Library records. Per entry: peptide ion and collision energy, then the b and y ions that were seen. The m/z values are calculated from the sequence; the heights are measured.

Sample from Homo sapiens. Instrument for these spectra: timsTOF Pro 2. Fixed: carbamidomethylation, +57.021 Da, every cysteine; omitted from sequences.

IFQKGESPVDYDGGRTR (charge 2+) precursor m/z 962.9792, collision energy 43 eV
* 546.311	58 [y5]
* 790.409	43 [b7]
* 824.401	100 [y7]
* 1101.557	93 [b10]
* 1379.648	35 [b12]

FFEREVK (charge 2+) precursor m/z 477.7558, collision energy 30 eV
* 246.181	41 [y2]
* 295.144	35 [b2]
* 531.325	28 [y4]
* 580.288	49 [b4]
* 660.367	100 [y5]
* 709.330	63 [b5]
* 807.436	53 [y6]
* 808.399	56 [b6]

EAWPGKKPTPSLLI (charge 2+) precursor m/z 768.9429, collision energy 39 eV
* 387.166	100 [b3]
* 542.355	15 [y5]
* 797.430	31 [b7]
* 868.550	30 [y8]
* 1150.719	48 [y11]
* 1292.700	32 [b12]

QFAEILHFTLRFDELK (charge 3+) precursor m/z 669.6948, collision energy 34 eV
* 260.197	46 [y2]
* 404.222	76 [y6²⁺]
* 476.214	46 [b4]
* 511.287	80 [y8²⁺]
* 584.822	30 [y9²⁺]
* 651.335	36 [y5]
* 653.351	91 [y10²⁺]
* 709.893	69 [y11²⁺]
* 752.409	51 [b12²⁺]
* 766.435	100 [y12²⁺]
* 830.956	58 [y13²⁺]
* 866.475	69 [y14²⁺]
* 874.444	57 [b14²⁺]
* 940.009	31 [y15²⁺]
* 1168.636	38 [y9]
* 1305.695	19 [y10]

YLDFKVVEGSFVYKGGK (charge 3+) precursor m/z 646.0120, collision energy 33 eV
* 261.156	42 [y3]
* 277.155	41 [b2]
* 389.251	50 [y4]
* 392.182	46 [b3]
* 399.729	48 [y7²⁺]
* 471.756	52 [y9²⁺]
* 536.277	39 [y10²⁺]
* 539.250	29 [b4]
* 552.314	85 [y5]
* 585.811	42 [y11²⁺]
* 635.346	61 [y12²⁺]
* 643.327	51 [b11²⁺]
* 651.382	53 [y6]
* 667.345	22 [b5]
* 699.393	100 [y13²⁺]
* 766.413	13 [b6]
* 772.927	78 [y14²⁺]
* 798.451	64 [y7]
* 830.441	95 [y15²⁺]
* 865.482	38 [b7]
* 885.483	26 [y8]
* 886.983	29 [y16²⁺]
* 895.462	39 [b16²⁺]
* 942.504	46 [y9]
* 994.524	15 [b8]
* 1051.546	34 [b9]
* 1071.547	26 [y10]
* 1138.578	49 [b10]
* 1170.615	35 [y11]
* 1269.684	42 [y12]
* 1285.646	20 [b11]
* 1384.715	42 [b12]
* 1547.778	7 [b13]